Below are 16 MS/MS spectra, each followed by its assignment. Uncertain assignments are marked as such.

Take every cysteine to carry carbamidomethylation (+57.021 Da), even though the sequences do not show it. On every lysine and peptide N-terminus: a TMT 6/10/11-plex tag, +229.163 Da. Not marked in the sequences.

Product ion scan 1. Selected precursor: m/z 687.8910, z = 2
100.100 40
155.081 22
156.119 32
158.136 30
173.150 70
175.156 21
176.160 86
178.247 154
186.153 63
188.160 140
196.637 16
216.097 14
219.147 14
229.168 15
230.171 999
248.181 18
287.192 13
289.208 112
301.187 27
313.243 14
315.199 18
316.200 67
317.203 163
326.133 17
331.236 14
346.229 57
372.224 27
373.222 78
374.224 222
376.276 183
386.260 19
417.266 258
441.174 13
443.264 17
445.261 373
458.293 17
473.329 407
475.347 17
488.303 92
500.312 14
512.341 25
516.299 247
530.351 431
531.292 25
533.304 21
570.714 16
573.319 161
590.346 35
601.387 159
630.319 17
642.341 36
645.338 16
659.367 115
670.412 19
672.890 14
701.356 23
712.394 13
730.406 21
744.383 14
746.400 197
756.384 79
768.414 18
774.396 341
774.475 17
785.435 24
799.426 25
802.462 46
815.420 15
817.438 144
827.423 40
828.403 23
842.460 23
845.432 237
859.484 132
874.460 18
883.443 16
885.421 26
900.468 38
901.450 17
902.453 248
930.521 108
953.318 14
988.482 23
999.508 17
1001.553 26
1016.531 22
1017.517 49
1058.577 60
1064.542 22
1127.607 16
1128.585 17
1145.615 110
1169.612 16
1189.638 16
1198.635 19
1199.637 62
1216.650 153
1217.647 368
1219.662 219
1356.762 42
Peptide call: SGAAGNSAGPK
Conf.: 99%
Peak labels: 376.28 is y1 | 473.33 is y2 | 530.35 is y3 | 601.39 is y4 | 802.46 is y6 | 859.48 is y7 | 930.52 is y8 | 1001.55 is y9 | 1058.58 is y10 | 317.20 is b1 | 374.22 is b2 | 445.26 is b3 | 516.30 is b4 | 573.32 is b5 | 774.40 is b7 | 845.43 is b8 | 902.45 is b9 | 999.51 is b10 | 512.34 is y3-H2O | 670.41 is y5-H2O | 785.44 is y6-NH3 | 842.46 is y7-NH3 | 756.38 is b7-H2O | 827.42 is b8-H2O | 828.40 is b8-NH3 | 885.42 is b9-NH3 | 289.21 is a1 | 346.23 is a2 | 417.27 is a3 | 488.30 is a4 | 746.40 is a7 | 817.44 is a8 | 874.46 is a9 | 155.08 is internal GP | 216.10 is internal SAG | 230.17 is whole tag

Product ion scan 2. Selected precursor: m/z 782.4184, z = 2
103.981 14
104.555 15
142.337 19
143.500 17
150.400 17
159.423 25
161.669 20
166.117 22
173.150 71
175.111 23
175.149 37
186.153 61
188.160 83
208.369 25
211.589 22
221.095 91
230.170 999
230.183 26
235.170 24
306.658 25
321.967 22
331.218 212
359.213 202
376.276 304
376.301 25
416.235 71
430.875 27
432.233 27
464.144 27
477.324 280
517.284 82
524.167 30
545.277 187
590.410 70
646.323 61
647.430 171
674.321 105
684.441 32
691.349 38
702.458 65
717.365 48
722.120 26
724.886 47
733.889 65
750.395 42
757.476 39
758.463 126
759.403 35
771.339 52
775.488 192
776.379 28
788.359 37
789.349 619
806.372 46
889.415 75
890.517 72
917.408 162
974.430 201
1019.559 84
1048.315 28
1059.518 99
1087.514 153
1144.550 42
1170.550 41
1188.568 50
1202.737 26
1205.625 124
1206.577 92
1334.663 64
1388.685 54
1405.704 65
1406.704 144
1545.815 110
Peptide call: EGQ[Deamidated]EDQGLTK
Conf.: 99%
Peak labels: 376.28 is y1 | 477.32 is y2 | 590.41 is y3 | 647.43 is y4 | 775.49 is y5 | 890.52 is y6 | 1019.56 is y7 | 1205.63 is y9 | 359.21 is b1 | 416.24 is b2 | 545.28 is b3 | 674.32 is b4 | 789.35 is b5 | 917.41 is b6 | 974.43 is b7 | 1087.51 is b8 | 1188.57 is b9 | 757.48 is y5-H2O | 758.46 is y5-NH3 | 771.34 is b5-H2O | 1170.55 is b9-H2O | 331.22 is a1 | 517.28 is a3 | 646.32 is a4 | 889.42 is a6 | 1059.52 is a8 | 230.17 is whole tag

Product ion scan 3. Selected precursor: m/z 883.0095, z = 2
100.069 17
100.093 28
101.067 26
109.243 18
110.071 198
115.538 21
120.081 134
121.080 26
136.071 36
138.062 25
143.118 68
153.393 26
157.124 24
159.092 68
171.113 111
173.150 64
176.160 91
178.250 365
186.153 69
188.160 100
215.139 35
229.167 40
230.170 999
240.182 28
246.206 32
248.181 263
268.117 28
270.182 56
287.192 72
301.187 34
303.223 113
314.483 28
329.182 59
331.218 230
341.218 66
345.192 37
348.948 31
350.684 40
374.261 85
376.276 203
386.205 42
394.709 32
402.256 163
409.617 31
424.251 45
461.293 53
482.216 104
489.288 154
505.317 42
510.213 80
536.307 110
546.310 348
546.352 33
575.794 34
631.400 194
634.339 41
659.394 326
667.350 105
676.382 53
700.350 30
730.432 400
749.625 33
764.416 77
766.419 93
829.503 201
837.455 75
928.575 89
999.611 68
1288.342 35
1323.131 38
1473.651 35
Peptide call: TASGIAVVAVMCK
Conf.: 99%
Peak labels: 376.28 is y1 | 536.31 is y2 | 667.35 is y3 | 766.42 is y4 | 837.46 is y5 | 331.22 is b1 | 402.26 is b2 | 489.29 is b3 | 546.31 is b4 | 659.39 is b5 | 730.43 is b6 | 829.50 is b7 | 928.58 is b8 | 999.61 is b9 | 303.22 is a1 | 374.26 is a2 | 461.29 is a3 | 631.40 is a5 | 270.18 is internal AVV | 329.18 is internal ASGI | 341.22 is internal GIAV | 230.17 is whole tag

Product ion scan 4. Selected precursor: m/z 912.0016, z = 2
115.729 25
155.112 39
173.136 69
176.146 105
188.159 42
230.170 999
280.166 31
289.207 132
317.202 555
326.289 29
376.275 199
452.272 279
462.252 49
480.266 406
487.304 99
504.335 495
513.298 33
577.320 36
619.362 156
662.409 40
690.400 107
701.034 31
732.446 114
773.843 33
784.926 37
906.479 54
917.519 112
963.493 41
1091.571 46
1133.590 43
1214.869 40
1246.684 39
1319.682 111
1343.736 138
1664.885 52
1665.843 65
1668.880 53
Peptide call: SYPLSEGQLDQK
Conf.: 99%
Peak labels: 376.28 is y1 | 504.34 is y2 | 619.36 is y3 | 732.45 is y4 | 917.52 is y6 | 1133.59 is y8 | 1246.68 is y9 | 1343.74 is y10 | 317.20 is b1 | 480.27 is b2 | 577.32 is b3 | 690.40 is b4 | 906.48 is b6 | 963.49 is b7 | 1091.57 is b8 | 1319.68 is b10 | 487.30 is y2-NH3 | 462.25 is b2-H2O | 289.21 is a1 | 452.27 is a2 | 662.41 is a4 | 230.17 is whole tag

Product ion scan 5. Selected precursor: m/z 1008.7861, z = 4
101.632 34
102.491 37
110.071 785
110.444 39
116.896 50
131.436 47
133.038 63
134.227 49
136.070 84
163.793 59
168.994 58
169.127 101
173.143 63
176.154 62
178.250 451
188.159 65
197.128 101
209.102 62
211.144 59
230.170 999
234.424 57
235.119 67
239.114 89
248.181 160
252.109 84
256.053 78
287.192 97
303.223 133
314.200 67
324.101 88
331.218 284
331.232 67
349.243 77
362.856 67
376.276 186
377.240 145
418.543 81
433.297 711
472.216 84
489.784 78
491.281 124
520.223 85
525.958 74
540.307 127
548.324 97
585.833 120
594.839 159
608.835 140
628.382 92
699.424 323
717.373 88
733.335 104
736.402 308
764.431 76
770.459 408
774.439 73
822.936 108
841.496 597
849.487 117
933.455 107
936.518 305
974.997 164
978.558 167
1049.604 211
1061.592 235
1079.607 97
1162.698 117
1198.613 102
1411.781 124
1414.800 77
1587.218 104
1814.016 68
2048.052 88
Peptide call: TPLSAAAHTHPVYCVNVVGTQNAHNLISISTDGK at M+1
Conf.: 95%
Peak labels: 376.28 is y1 | 433.30 is y2 | 548.32 is y3 | 736.40 is y5 | 849.49 is y6 | 936.52 is y7 | 1049.60 is y8 | 1162.70 is y9 | 331.22 is b1 | 628.38 is b4 | 699.42 is b5 | 770.46 is b6 | 841.50 is b7 | 978.56 is b8 | 489.78 is b8++ | 1079.61 is b9 | 540.31 is b9++ | 608.84 is b10++ | 525.96 is b13+++ | 975.00 is b16++ | 2048.05 is b17 | 1061.59 is b9-H2O | 303.22 is a1 | 197.13 is internal PV | 209.10 is internal AH | 211.14 is internal PL | 235.12 is internal HP | 239.11 is internal HT | 252.11 is internal HN | 324.10 is internal YC | 520.22 is internal PVYC | 733.34 is internal PVYCVN | 110.07 is H immonium | 230.17 is whole tag

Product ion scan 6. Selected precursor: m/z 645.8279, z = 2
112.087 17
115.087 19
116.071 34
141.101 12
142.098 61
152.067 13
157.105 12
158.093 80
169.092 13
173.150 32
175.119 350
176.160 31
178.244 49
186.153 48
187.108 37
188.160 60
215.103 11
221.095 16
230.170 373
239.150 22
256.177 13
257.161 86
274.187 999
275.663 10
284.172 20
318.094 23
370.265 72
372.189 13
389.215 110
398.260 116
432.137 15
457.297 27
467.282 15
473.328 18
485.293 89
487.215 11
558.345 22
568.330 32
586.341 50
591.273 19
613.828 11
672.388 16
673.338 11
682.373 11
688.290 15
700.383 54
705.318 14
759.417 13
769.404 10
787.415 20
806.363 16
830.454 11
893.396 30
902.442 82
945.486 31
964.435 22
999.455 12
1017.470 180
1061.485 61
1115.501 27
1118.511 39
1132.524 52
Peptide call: PASTNSDDVR
Conf.: 99%
Peak labels: 175.12 is y1 | 274.19 is y2 | 389.22 is y3 | 591.27 is y5 | 705.32 is y6 | 806.36 is y7 | 893.40 is y8 | 964.44 is y9 | 398.26 is b2 | 485.29 is b3 | 586.34 is b4 | 700.38 is b5 | 787.42 is b6 | 902.44 is b7 | 1017.47 is b8 | 158.09 is y1-NH3 | 256.18 is y2-H2O | 257.16 is y2-NH3 | 372.19 is y3-NH3 | 487.22 is y4-NH3 | 688.29 is y6-NH3 | 467.28 is b3-H2O | 568.33 is b4-H2O | 682.37 is b5-H2O | 769.40 is b6-H2O | 999.46 is b8-H2O | 370.27 is a2 | 457.30 is a3 | 558.35 is a4 | 672.39 is a5 | 759.42 is a6 | 187.11 is internal DV-CO | 215.10 is internal DV | 318.09 is internal SDD | 432.14 is internal NSDD | 112.09 is R-NH3 immonium | 230.17 is whole tag

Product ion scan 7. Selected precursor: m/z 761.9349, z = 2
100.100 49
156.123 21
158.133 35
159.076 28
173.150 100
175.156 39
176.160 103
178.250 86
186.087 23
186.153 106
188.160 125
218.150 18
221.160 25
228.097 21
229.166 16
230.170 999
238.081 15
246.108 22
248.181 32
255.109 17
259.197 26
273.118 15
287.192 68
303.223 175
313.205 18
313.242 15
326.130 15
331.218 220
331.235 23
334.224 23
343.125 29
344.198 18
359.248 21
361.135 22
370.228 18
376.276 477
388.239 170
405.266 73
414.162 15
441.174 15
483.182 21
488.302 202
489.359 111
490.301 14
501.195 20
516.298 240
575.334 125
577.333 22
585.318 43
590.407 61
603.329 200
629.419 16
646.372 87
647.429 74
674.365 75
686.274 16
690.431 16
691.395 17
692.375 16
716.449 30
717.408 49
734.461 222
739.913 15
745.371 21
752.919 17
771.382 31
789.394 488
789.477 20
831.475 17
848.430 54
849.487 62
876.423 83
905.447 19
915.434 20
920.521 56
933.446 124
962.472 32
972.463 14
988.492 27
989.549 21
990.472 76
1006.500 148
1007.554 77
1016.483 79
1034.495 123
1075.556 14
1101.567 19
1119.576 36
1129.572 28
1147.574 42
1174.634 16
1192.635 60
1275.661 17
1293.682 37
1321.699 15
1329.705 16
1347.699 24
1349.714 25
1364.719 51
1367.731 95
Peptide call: TGQSADSGTIK
Conf.: 90%
Peak labels: 376.28 is y1 | 489.36 is y2 | 590.41 is y3 | 647.43 is y4 | 734.46 is y5 | 849.49 is y6 | 920.52 is y7 | 1007.55 is y8 | 1192.64 is y10 | 331.22 is b1 | 388.24 is b2 | 516.30 is b3 | 603.33 is b4 | 674.37 is b5 | 789.39 is b6 | 876.42 is b7 | 933.45 is b8 | 1034.50 is b9 | 1147.57 is b10 | 359.25 is y1-NH3 | 629.42 is y4-H2O | 716.45 is y5-H2O | 831.48 is y6-H2O | 989.55 is y8-H2O | 1174.63 is y10-H2O | 370.23 is b2-H2O | 585.32 is b4-H2O | 771.38 is b6-H2O | 915.43 is b8-H2O | 1016.48 is b9-H2O | 1129.57 is b10-H2O | 303.22 is a1 | 488.30 is a3 | 575.33 is a4 | 646.37 is a5 | 848.43 is a7 | 905.45 is a8 | 1006.50 is a9 | 1119.58 is a10 | 752.92 is precursor-H2O++ | 159.08 is internal SA | 186.09 is internal GQ | 228.10 is internal SGT-H2O | 246.11 is internal SGT | 255.11 is internal GQS-H2O | 273.12 is internal GQS | 361.14 is internal SADS | 230.17 is whole tag

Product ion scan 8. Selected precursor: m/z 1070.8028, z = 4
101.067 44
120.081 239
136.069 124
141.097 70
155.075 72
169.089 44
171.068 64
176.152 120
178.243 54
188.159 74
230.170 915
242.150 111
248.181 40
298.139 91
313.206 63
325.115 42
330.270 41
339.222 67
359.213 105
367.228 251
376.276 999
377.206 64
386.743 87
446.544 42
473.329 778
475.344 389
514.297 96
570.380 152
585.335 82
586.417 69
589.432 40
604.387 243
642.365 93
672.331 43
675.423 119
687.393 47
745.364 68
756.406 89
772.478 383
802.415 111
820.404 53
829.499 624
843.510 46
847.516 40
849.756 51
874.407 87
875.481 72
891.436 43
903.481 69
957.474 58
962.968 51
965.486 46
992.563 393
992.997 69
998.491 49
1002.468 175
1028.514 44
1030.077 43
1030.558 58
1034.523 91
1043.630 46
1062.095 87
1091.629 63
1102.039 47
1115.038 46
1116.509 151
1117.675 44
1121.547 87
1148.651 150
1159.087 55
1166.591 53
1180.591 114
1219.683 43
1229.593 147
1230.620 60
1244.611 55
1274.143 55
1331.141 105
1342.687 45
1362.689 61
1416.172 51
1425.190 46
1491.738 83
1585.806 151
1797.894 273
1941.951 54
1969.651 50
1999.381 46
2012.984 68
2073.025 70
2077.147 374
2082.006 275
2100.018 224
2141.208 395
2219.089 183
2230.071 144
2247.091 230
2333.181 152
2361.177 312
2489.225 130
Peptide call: HFACEQNLLSRPDGSASFLQGDTSVLAGVYGPAEVK at M+1
Conf.: 99%
Peak labels: 376.28 is y1 | 475.34 is y2 | 604.39 is y3 | 675.42 is y4 | 772.48 is y5 | 386.74 is y5++ | 829.50 is y6 | 992.56 is y7 | 1091.63 is y8 | 1148.65 is y9 | 1219.68 is y10 | 367.23 is b1 | 514.30 is b2 | 585.34 is b3 | 745.36 is b4 | 874.41 is b5 | 1002.47 is b6 | 1116.51 is b7 | 1229.59 is b8 | 1342.69 is b9 | 1585.81 is b11 | 1797.89 is b13 | 1941.95 is b15 | 2012.98 is b16 | 2100.02 is b17 | 2247.09 is b18 | 1180.59 is b19++ | 1244.61 is b20++ | 962.97 is b15-NH3++ | 998.49 is b16-NH3++ | 2082.01 is b17-H2O | 2230.07 is b18-NH3 | 1115.04 is b18-H2O++ | 1416.17 is b24-NH3++ | 2219.09 is a18 | 242.15 is internal LQ | 298.14 is internal PAE | 120.08 is F immonium | 230.17 is whole tag

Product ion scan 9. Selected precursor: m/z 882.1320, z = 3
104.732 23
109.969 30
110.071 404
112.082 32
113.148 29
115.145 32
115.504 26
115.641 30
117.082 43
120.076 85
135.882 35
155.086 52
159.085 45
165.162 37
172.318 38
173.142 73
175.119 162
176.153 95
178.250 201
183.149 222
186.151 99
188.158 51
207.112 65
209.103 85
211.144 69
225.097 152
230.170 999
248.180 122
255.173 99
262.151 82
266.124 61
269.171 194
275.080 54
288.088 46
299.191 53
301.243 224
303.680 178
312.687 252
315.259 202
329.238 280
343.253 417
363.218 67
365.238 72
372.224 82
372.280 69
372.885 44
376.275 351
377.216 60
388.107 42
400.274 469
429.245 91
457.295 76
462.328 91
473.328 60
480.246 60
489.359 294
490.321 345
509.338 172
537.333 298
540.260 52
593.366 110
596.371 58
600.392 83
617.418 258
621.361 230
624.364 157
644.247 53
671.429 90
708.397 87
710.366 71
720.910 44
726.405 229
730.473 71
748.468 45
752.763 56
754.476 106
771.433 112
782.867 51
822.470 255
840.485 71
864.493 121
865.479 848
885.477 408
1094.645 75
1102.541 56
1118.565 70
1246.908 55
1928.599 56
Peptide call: VAHSFNCTPIEGM[Oxidation]LSHQLK at M+1
Conf.: 95%
Peak labels: 376.28 is y1 | 489.36 is y2 | 617.42 is y3 | 754.48 is y4 | 329.24 is b1 | 400.27 is b2 | 537.33 is b3 | 269.17 is b3++ | 624.36 is b4 | 312.69 is b4++ | 771.43 is b5 | 885.48 is b6 | 600.39 is y3-NH3 | 1094.65 is y8-CH4SO | 303.68 is b4-H2O++ | 377.22 is b5-H2O++ | 301.24 is a1 | 372.28 is a2 | 509.34 is a3 | 596.37 is a4 | 110.07 is H immonium | 230.17 is whole tag

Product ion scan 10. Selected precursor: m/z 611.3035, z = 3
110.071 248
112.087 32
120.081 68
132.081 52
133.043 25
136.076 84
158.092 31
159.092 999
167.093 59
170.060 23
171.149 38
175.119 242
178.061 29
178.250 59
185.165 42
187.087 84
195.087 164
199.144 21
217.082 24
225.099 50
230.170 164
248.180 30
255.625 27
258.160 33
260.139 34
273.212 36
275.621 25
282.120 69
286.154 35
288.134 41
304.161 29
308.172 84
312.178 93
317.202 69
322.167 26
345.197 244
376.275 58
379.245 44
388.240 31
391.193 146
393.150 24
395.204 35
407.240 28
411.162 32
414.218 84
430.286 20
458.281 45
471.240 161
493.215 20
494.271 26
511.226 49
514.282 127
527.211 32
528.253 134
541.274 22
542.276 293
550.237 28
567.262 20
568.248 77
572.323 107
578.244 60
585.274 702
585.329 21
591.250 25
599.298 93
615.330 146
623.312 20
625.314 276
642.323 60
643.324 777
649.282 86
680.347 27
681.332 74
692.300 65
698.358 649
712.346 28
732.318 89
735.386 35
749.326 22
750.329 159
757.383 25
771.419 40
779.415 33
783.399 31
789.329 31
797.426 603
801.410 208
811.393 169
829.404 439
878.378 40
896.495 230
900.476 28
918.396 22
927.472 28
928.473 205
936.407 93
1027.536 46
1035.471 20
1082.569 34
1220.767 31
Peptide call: not identified

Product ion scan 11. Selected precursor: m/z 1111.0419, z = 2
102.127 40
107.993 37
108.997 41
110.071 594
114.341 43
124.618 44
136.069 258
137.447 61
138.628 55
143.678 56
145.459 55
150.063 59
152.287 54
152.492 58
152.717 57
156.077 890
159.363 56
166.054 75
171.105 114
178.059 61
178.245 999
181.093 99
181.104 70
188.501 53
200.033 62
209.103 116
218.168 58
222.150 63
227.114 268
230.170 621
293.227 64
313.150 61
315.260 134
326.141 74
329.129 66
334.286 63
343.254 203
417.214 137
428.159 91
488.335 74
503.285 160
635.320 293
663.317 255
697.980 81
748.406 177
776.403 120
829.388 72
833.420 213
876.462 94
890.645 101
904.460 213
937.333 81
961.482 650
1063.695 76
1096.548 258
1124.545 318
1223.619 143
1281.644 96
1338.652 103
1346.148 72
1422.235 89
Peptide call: ICCIGAGYVGGPTCSVIAH
Conf.: 99%
Peak labels: 156.08 is y1 | 227.11 is y2 | 343.25 is b1 | 503.29 is b2 | 663.32 is b3 | 776.40 is b4 | 833.42 is b5 | 904.46 is b6 | 961.48 is b7 | 1124.55 is b8 | 1223.62 is b9 | 209.10 is y2-H2O | 315.26 is a1 | 635.32 is a3 | 748.41 is a4 | 876.46 is a6 | 1096.55 is a8 | 313.15 is internal GGPT | 110.07 is H immonium | 230.17 is whole tag

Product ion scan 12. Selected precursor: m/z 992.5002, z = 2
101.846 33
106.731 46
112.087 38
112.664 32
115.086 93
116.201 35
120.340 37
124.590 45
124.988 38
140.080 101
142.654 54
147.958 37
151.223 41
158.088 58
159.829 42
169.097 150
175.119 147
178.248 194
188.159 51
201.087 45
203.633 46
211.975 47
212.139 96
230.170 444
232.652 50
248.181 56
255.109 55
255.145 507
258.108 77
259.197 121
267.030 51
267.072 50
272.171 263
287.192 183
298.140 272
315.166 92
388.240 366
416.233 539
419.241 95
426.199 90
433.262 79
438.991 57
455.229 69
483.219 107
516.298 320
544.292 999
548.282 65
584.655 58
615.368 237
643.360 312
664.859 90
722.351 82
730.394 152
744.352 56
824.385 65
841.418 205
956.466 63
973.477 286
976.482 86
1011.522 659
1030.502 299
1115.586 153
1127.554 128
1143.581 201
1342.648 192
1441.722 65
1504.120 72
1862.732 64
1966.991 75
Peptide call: GEQVSQN[Deamidated]GLPAEQGSPR
Conf.: 98%
Peak labels: 175.12 is y1 | 272.17 is y2 | 841.42 is y8 | 1011.52 is y10 | 287.19 is b1 | 416.23 is b2 | 544.29 is b3 | 643.36 is b4 | 730.39 is b5 | 973.48 is b7 | 1030.50 is b8 | 1143.58 is b9 | 255.15 is y2-NH3 | 824.39 is y8-NH3 | 259.20 is a1 | 388.24 is a2 | 516.30 is a3 | 615.37 is a4 | 1115.59 is a9 | 169.10 is internal PA | 201.09 is internal AE | 258.11 is internal EQ | 298.14 is internal PAE | 315.17 is internal QVS | 426.20 is internal PAEQ | 483.22 is internal PAEQG | 112.09 is R-NH3 immonium | 230.17 is whole tag

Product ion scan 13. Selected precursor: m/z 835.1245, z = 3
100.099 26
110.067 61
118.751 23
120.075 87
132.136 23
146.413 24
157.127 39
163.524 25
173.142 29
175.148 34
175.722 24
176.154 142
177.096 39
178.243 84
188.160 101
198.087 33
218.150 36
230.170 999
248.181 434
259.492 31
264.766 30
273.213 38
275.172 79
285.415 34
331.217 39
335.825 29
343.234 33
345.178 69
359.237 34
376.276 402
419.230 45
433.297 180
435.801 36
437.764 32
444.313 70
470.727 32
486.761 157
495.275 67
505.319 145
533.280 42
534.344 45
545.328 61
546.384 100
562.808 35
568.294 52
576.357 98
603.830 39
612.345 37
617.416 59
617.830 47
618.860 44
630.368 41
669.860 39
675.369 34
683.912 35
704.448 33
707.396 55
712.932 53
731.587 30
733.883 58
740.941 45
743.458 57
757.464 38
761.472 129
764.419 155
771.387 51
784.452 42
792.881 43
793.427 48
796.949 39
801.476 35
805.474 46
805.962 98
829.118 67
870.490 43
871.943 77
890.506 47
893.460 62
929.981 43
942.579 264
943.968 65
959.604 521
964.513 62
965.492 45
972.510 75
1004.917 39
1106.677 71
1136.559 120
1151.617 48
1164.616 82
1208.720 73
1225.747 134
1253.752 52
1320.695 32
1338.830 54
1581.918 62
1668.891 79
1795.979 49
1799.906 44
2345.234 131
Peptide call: RKTDFFIGGEEGMAEK at M+1
Conf.: 99%
Peak labels: 376.28 is y1 | 505.32 is y2 | 576.36 is y3 | 707.40 is y4 | 764.42 is y5 | 893.46 is y6 | 1136.56 is y9 | 959.60 is b4 | 1106.68 is b5 | 1253.75 is b6 | 683.91 is b7++ | 740.94 is b9++ | 1795.98 is b12 | 942.58 is b4-NH3 | 545.33 is b5-NH3++ | 618.86 is b6-NH3++ | 796.95 is b10-NH3++ | 1225.75 is a6 | 829.12 is precursor-NH3+++ | 230.17 is whole tag

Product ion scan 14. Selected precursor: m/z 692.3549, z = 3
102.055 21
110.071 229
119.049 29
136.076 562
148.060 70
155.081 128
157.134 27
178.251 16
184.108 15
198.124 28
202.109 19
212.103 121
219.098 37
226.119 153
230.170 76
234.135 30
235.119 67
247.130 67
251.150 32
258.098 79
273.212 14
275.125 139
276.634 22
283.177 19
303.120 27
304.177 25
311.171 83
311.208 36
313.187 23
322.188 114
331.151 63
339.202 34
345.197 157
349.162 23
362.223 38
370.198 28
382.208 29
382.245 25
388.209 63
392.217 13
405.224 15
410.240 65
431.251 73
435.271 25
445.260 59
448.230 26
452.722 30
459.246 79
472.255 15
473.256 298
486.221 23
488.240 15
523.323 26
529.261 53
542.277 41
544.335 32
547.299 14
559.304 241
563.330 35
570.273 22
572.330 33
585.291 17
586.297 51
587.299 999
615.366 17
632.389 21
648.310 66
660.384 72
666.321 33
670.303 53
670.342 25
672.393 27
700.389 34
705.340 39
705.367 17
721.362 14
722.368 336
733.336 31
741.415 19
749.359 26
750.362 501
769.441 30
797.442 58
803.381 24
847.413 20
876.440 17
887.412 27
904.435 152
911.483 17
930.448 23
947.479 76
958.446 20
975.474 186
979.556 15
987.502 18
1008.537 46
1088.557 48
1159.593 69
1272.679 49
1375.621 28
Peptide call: DQNYPGAIAIHHPNVAE
Conf.: 99%
Peak labels: 148.06 is y1 | 219.10 is y2 | 529.26 is y5 | 666.32 is y6 | 803.38 is y7 | 987.50 is y9 | 345.20 is b1 | 473.26 is b2 | 587.30 is b3 | 750.36 is b4 | 847.41 is b5 | 904.44 is b6 | 975.47 is b7 | 1088.56 is b8 | 1159.59 is b9 | 1272.68 is b10 | 705.37 is b11++ | 648.31 is y6-H2O | 542.28 is y10-NH3++ | 570.27 is b3-NH3 | 733.34 is b4-NH3 | 887.41 is b6-NH3 | 958.45 is b7-NH3 | 445.26 is a2 | 559.30 is a3 | 722.37 is a4 | 876.44 is a6 | 947.48 is a7 | 155.08 is internal PG | 184.11 is internal PN-CO | 212.10 is internal PN | 226.12 is internal PGA | 235.12 is internal HP | 247.13 is internal HH-CO | 251.15 is internal IH | 275.13 is internal HH | 311.17 is internal PNV | 313.19 is internal GAIA | 322.19 is internal AIH | 339.20 is internal PGAI | 349.16 is internal HPN | 382.21 is internal PNVA | 388.21 is internal IHH | 410.24 is internal PGAIA | 435.27 is internal IAIH | 448.23 is internal HPNV | 459.25 is internal AIHH | 486.22 is internal HHPN | 523.32 is internal PGAIAI | 102.06 is E immonium | 110.07 is H immonium | 136.08 is Y immonium | 230.17 is whole tag

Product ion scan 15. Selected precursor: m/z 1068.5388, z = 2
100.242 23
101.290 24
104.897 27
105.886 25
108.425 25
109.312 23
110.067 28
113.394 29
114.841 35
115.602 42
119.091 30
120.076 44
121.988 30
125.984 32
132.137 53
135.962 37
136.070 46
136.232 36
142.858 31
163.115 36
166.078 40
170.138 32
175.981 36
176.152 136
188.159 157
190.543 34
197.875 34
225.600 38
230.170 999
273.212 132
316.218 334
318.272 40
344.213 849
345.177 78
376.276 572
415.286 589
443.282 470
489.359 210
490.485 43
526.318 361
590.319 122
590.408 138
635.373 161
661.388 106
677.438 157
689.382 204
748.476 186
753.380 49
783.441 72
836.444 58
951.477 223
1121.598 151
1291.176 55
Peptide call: NVM[Oxidation]YFN[Deamidated]GNSDASTIK
Conf.: 90%
Peak labels: 376.28 is y1 | 489.36 is y2 | 590.41 is y3 | 677.44 is y4 | 748.48 is y5 | 1121.60 is y9 | 344.21 is b1 | 443.28 is b2 | 590.32 is b3 | 753.38 is b4 | 526.32 is b3-CH4SO | 689.38 is b4-CH4SO | 951.48 is b6-CH4SO | 316.22 is a1 | 415.29 is a2 | 230.17 is whole tag

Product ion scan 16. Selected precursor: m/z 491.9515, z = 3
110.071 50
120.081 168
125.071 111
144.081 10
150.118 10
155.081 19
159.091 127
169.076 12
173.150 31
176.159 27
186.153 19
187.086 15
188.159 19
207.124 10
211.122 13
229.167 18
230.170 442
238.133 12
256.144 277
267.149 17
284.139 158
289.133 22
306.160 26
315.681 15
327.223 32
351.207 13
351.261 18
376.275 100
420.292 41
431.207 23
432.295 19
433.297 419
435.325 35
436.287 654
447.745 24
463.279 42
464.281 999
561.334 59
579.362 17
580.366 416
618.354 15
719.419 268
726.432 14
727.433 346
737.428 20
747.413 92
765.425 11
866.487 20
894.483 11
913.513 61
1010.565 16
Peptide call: PHPWFFGK
Conf.: 99%
Peak labels: 376.28 is y1 | 433.30 is y2 | 580.37 is y3 | 727.43 is y4 | 913.51 is y5 | 1010.57 is y6 | 327.22 is b1 | 464.28 is b2 | 561.33 is b3 | 747.41 is b4 | 894.48 is b5 | 447.75 is b5++ | 436.29 is a2 | 719.42 is a4 | 866.49 is a5 | 737.43 is precursor++ | 256.14 is internal PW-CO | 284.14 is internal PW | 431.21 is internal PWF | 110.07 is H immonium | 120.08 is F immonium | 159.09 is W immonium | 230.17 is whole tag

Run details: Species: Homo sapiens. Proteins were proteolysed with trypsin. Note that the instrument was Q Exactive.